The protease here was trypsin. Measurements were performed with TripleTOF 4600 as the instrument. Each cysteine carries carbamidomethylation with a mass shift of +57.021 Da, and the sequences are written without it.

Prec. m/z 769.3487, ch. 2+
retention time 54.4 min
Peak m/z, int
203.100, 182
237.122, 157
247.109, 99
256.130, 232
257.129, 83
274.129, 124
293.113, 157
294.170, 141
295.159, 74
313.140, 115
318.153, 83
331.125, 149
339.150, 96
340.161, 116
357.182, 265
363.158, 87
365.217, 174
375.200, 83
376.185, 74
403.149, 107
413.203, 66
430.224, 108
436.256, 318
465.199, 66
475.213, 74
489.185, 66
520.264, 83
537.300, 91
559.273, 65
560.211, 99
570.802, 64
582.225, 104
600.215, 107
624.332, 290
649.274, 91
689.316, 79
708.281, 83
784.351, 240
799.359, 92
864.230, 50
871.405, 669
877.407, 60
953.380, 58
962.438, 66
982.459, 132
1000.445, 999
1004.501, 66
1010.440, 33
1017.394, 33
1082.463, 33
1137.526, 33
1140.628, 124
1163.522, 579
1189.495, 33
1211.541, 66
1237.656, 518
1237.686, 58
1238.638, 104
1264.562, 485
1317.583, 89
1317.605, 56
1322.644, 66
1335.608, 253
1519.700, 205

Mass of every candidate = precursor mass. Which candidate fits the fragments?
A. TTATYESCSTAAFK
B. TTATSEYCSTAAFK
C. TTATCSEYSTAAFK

Answer: A
Ion matches (b and y): 11 for A, 9 for B and 8 for C.

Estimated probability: 0.99
Peaks accounted for: 365.217 is y3, 436.256 is y4, 537.300 is y5, 624.332 is y6, 784.351 is y7, 871.405 is y8, 1000.445 is y9, 1163.522 is y10, 1264.562 is y11, 1335.608 is y12, 203.100 is b2, 1317.583 is y12-H2O, 256.130 is b3-H2O, 357.182 is b4-H2O, 649.274 is b6-H2O, 293.113 is int. YE, 465.199 is int. ATYE